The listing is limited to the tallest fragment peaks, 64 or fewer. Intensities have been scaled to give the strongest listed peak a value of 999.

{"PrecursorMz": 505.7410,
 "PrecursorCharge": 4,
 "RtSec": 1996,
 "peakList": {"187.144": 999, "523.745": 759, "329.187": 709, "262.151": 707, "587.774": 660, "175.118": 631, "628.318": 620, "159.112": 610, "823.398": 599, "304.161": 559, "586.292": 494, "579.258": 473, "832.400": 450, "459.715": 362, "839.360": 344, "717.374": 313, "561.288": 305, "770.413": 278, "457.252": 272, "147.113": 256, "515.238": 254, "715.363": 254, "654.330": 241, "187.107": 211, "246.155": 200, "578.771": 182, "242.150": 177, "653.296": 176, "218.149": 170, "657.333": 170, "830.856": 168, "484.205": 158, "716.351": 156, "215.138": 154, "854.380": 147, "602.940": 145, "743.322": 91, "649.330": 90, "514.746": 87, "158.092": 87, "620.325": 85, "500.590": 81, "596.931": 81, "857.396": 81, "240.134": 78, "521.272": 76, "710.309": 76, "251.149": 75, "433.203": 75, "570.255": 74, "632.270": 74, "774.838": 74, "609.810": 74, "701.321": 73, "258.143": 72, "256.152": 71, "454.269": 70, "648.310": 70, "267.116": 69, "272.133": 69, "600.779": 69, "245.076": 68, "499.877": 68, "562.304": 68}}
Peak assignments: 175.12 is y1, 304.16 is y2, 433.20 is y3, 459.72 is y7++, 523.75 is y8++, 587.77 is y9++, 653.30 is y10++, 710.31 is y11++, 774.84 is y12++, 839.36 is y13++, 215.14 is b2, 715.36 is b6, 158.09 is y1-NH3, 514.75 is y8-H2O++, 515.24 is y8-NH3++, 579.26 is y9-NH3++, 454.27 is b4-H2O, 578.77 is b10-NH3++, 187.14 is a2, 240.13 is int KE-H2O, 258.14 is int KE
Top candidate: TLKEENMQQAREEEER
Assignment confidence: 99%
Calculated monoisotopic mass: 2018.9327 Da
Precursor error: +1.1 ppm
Share of listed intensity explained: 41%
Backbone bonds with an ion: 11 of 15
Observed mass: 2018.935 Da
Residues whose order the peaks leave open: T1-L2, A10-E13

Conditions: organism=Homo sapiens. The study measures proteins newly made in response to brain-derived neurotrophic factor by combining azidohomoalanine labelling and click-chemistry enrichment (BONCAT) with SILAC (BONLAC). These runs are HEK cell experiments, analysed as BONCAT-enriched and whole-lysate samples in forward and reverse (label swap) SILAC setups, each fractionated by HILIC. Proteins were proteolysed with trypsin. Fragmentation = HCD.